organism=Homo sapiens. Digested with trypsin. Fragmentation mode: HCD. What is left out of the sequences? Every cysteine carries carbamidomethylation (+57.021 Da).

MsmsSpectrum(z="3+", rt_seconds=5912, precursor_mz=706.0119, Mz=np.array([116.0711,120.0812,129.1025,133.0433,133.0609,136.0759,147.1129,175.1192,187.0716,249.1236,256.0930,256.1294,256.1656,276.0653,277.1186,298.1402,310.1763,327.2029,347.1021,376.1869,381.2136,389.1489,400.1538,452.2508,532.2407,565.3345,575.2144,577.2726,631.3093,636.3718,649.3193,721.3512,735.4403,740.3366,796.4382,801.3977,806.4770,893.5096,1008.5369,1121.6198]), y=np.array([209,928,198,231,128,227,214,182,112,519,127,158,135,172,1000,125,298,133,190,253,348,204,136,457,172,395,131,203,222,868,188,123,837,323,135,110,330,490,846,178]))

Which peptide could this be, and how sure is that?
FEVSSVADCLDSAVALAAYK
ID confidence: 99%

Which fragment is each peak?
Imm-F 120.0812
y1-18 129.1025
Imm-C(cam) 133.0433
Imm-Y 136.0759
y1 147.1129
AD internal 187.0716
a2 249.1236
ALA internal 256.1656
DC internal 276.0653
b2 277.1186
y2 310.1763
ALAA internal 327.2029
ADC internal 347.1021
b3 376.1869
y3 381.2136
DCL internal 389.1489
y4 452.2508
b5-18 532.2407
y5 565.3345
b6-18 631.3093
y6 636.3718
b6 649.3193
y7 735.4403
y8 806.4770
y9 893.5096
y10 1008.5369
y11 1121.6198